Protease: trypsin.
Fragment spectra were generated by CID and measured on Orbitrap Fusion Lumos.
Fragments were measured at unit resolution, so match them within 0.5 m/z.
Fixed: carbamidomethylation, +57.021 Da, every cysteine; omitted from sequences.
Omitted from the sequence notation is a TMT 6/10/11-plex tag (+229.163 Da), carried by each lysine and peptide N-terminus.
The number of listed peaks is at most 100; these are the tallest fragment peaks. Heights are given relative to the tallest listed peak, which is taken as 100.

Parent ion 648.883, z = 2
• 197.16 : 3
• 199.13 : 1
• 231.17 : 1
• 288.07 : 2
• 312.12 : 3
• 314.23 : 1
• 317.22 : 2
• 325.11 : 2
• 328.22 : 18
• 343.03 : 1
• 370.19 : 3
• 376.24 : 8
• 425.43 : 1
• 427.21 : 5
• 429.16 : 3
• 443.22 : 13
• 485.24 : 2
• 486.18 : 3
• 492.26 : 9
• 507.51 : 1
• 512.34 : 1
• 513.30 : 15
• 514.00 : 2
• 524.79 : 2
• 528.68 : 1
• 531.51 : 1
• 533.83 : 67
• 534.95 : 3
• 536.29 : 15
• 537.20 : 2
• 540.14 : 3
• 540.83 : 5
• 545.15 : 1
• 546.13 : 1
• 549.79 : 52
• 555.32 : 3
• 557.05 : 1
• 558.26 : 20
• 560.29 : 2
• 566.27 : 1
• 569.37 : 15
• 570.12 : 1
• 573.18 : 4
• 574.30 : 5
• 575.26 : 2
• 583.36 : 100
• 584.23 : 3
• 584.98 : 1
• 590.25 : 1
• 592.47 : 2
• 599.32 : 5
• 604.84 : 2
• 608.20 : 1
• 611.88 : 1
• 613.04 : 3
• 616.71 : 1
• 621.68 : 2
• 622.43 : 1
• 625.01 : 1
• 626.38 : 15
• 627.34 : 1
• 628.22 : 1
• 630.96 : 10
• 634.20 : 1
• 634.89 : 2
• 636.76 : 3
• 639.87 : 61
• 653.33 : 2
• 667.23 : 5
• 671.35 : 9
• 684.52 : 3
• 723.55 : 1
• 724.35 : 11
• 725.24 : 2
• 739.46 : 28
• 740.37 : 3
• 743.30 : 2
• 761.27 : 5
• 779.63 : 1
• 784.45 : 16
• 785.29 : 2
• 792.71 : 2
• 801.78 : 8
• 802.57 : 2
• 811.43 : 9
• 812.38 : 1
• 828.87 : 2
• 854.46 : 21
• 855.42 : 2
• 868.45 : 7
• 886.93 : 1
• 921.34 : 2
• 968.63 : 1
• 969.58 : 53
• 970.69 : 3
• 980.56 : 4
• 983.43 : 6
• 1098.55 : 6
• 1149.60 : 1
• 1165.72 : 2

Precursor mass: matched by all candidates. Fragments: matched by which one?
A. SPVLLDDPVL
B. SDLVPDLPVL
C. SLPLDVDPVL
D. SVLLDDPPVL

Option A. Matched ions (b and y): 14 for A, 8 for B, 8 for C and 8 for D.

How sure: 99%
Peak annotations: prec-H2O²⁺ (639.87); b7 (969.58); b5 (739.46); b6 (854.46); y5 (558.26); y3 (328.22); y7 (784.45); b3 (513.30); b4 (626.38); y4 (443.22); y6 (671.35); y9 (980.56); b5 M+1 (740.37); b7 M+1 (970.69); b9 (1165.72); a3 (485.24); b6 M+1 (855.42); y7 M+1 (785.29); b4 M+1 (627.34)